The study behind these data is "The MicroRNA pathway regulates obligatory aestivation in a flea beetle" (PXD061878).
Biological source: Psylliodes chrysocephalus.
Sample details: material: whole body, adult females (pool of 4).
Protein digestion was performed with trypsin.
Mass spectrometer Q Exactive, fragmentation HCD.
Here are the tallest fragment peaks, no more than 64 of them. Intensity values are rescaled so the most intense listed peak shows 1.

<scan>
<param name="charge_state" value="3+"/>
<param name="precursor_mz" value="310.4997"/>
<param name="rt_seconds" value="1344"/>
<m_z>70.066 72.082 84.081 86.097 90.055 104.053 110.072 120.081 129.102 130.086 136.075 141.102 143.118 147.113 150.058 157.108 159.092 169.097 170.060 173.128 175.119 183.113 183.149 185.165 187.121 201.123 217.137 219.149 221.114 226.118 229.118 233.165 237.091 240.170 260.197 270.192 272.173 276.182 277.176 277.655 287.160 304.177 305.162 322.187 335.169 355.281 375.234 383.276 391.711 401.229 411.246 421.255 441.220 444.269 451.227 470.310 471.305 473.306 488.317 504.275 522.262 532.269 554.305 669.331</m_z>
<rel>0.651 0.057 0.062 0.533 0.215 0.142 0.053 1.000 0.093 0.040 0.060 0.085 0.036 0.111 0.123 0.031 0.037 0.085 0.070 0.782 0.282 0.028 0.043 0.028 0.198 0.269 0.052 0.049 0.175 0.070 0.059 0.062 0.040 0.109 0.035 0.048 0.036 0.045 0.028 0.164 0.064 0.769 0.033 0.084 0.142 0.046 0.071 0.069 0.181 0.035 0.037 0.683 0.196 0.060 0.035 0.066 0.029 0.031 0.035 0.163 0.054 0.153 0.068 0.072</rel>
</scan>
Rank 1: FLDIHER - very strong
Modifications: none
Molecular formula: C42H64N12O12
Calculated monoisotopic mass: 928.4767 Da
Cleavages seen: 5 of 6
Order not shown by the fragments: H5-E6
Labelled peaks: y(1)+ = 175.119; y(3)+ = 441.220; y(3)++ = 221.114; y(4)+ = 554.305; y(4)++ = 277.655; y(5)+ = 669.331; y(5)++ = 335.169; y(6)++ = 391.711; y(1)-H2O+ = 157.108; a(2)+ = 233.165; L/I immonium = 86.097; H immonium = 110.072; F immonium = 120.081